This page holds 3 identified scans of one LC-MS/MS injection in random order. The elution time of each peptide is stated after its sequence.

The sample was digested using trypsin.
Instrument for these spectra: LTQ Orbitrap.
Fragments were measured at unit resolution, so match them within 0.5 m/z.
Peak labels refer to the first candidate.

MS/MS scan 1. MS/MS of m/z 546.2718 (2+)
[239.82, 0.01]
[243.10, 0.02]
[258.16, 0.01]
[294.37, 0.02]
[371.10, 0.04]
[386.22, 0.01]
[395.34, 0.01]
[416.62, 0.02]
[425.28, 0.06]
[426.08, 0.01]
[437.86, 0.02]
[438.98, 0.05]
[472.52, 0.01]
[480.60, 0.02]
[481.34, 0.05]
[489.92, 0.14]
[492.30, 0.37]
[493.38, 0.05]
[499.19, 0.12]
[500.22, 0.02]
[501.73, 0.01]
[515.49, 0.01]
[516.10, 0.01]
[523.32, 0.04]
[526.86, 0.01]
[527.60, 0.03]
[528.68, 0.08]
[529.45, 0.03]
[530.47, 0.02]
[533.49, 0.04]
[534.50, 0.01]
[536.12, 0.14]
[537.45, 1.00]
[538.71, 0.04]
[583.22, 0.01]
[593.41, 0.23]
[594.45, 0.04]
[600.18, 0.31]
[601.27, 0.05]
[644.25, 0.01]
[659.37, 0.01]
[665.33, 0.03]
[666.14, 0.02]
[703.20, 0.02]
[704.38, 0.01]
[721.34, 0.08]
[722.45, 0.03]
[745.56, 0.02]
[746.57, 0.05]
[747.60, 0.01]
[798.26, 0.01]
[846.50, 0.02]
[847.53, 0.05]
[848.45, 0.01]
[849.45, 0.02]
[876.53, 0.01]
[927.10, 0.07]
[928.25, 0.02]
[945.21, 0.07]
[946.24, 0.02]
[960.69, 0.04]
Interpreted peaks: 492.30 y4+ | 593.41 y5+ +T | 721.34 y6+ +Q | 849.45 y7+ +Q | 425.28 y7++ | 489.92 y8++ +E | 371.10 b3+ +[Acetyl]-AEQ | 499.19 b4+ +Q | 600.18 b5+ +T | 537.45 precursor-H2O++ | 493.38 y4+ 13C | 500.22 b4+ 13C | 594.45 y5+ 13C | 601.27 b5+ 13C | 722.45 y6+ 13C
Match: [Acetyl]-AEQQTPTFK - firm, 99%
tR = 13.6 min

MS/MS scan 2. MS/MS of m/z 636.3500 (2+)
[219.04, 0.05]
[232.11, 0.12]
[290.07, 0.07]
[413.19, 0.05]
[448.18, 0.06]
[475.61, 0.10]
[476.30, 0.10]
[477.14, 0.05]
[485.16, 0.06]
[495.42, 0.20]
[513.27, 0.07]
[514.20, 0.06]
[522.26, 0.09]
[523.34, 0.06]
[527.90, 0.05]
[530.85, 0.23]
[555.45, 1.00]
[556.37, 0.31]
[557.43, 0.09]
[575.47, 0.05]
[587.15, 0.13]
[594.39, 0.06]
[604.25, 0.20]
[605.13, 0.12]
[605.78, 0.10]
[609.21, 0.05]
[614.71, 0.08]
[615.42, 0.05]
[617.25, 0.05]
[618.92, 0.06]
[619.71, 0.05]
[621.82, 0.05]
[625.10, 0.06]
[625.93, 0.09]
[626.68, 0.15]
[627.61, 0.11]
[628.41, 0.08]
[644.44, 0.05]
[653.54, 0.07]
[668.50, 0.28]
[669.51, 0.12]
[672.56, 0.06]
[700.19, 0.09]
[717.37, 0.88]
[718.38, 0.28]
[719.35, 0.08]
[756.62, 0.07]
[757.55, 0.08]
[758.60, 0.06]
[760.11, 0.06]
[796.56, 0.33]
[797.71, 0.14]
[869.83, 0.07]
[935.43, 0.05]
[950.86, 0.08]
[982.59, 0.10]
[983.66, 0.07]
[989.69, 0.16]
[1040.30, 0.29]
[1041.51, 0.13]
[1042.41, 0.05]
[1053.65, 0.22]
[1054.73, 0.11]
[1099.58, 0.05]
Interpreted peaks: 232.11 y2+ +GR | 555.45 y5+ +PLL | 668.50 y6+ +I | 796.56 y7+ +Q | 982.59 y8+ +W | 1053.65 y9+ +A | 219.04 b2+ +AM[Oxidation] | 290.07 b3+ +A | 476.30 b4+ +W | 604.25 b5+ +Q | 717.37 b6+ +I | 448.18 a4+ | 556.37 y5+ 13C | 669.51 y6+ 13C | 718.38 b6+ 13C | 797.71 y7+ 13C | 983.66 y8+ 13C | 1054.73 y9+ 13C
Match: AM[Oxidation]AWQIPLLGR - firm, 99%
tR = 23.5 min

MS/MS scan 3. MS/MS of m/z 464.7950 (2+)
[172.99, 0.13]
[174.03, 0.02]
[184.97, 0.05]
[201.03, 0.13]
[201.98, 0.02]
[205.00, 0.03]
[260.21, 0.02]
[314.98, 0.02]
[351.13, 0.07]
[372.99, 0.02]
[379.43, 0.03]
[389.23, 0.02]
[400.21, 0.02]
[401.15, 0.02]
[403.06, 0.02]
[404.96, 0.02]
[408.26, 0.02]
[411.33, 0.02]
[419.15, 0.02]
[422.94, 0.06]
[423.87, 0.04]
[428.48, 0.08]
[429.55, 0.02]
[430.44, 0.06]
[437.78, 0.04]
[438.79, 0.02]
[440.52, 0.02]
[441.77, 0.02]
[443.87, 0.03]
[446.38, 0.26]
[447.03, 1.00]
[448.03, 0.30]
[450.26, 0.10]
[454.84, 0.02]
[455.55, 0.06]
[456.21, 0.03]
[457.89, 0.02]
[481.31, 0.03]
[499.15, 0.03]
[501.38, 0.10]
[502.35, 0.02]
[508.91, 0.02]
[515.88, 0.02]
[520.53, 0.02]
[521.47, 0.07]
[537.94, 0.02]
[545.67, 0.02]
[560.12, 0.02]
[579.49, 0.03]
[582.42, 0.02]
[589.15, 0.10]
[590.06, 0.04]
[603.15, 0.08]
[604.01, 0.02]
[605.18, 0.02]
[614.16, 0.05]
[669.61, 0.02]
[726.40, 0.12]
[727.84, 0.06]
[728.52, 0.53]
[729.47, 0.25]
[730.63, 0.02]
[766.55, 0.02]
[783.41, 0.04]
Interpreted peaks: 430.44 y4+ | 501.38 y5+ +A | 728.52 y7+ +NL | 201.03 b2+ +SI | 428.48 b4+ +NL | 481.31 b5-H2O+ | 172.99 a2+ | 429.55 b4+ 13C | 502.35 y5+ 13C | 729.47 y7+ 13C
Match: SINLAGLLK - firm, 99%
tR = 21.1 min